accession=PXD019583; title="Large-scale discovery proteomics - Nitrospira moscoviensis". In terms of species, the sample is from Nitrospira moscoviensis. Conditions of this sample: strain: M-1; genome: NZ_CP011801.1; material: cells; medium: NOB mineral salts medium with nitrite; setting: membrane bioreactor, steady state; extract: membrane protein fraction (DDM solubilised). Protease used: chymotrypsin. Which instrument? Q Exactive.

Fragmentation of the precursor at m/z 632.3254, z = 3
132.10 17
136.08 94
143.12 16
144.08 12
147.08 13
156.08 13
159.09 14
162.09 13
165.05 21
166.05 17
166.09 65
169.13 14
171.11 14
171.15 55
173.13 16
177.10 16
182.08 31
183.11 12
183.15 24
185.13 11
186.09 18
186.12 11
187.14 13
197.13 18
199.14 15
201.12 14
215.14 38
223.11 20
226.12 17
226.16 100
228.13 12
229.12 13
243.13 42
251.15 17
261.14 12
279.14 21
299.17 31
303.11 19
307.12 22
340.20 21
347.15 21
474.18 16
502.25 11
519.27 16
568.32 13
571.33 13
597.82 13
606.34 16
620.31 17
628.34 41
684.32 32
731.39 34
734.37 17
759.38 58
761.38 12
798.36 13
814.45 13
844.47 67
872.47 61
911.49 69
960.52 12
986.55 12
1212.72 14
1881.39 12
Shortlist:
1. TRAIEGMLPKNPLGNHM[Oxidation], 99%
Modified residues: oxidation on M17; Elemental formula: C80H135N25O24S2; Error: -0.5 ppm; Backbone bonds with an ion: 9 of 16; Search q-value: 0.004; From protein: Large ribosomal subunit protein uL13 (rplM, A0A0K2GC42); Protein positions: 102-118; Measured neutral mass: 1893.954 Da; Order taken from the database: T1-E5, P9-K10, P12-L13, G14-N15
Fragment annotation: 844.47: a8+ | 872.47: b8+ | 759.38: b7+ | 628.34: b6+ | 731.39: a7+ | 684.32: y6+ | 340.20: int. PKN | 303.11: y2+ | 620.31: y6-CH4SO+ | 166.05: y1+ | 734.37: y7-CH4SO+ | 519.27: int. PLGNH | 606.34: b11++ | 474.18: y4+ | 597.82: b11-NH3++ | 798.36: y7+ | 571.33: b5+